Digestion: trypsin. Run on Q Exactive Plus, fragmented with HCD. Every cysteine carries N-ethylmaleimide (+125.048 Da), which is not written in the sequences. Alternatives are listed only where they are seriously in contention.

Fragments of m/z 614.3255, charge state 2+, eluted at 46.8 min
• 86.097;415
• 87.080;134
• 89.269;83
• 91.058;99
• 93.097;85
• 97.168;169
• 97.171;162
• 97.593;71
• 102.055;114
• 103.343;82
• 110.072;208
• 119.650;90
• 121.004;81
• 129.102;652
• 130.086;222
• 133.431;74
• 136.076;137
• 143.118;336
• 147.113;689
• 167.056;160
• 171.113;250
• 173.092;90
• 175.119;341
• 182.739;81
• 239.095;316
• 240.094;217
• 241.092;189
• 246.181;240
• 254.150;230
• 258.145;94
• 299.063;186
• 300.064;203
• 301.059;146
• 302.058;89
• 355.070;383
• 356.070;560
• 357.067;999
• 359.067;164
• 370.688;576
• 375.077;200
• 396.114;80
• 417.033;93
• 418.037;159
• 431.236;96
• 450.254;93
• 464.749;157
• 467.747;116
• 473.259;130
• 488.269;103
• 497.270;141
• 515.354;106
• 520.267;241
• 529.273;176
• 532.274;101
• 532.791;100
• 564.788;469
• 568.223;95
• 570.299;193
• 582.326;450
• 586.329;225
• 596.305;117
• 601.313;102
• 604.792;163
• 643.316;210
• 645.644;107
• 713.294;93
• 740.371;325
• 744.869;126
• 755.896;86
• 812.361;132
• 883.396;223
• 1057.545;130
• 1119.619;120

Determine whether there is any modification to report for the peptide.
Yes, report oxidation on M4.

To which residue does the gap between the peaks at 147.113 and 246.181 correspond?
The difference is 99.068, which corresponds to valine (V), residue mass 99.068.

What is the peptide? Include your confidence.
{"VAEM(ox)EHVAVVK": 0.99}

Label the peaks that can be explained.
102.055 [Imm-E], 110.072 [Imm-H], 129.102 [y1-H2O], 130.086 [y1-NH3], 143.118 [a2], 147.113 [y1], 171.113 [b2], 246.181 [y2], 464.749 [y8²⁺], 497.270 [y9-CH4SO²⁺], 515.354 [y5], 520.267 [y9-H2O²⁺], 529.273 [y9²⁺], 532.791 [y10-CH4SO²⁺], 564.788 [y10²⁺], 582.326 [parent-CH4SO²⁺], 713.294 [b6], 812.361 [b7], 883.396 [b8], 1057.545 [y9]

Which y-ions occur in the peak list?
y1, y2, y5, y8, y9 and y10.

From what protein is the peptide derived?
LD23158p (Dmel\CG2247, Q9VYW5), residues 398 to 408.

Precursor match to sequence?
The theoretical m/z is 614.3237, which gives an error of +2.9 ppm.

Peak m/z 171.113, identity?
The peak at m/z 171.113 comes from b2, that is, the first 2 residues (VA), charge 1+.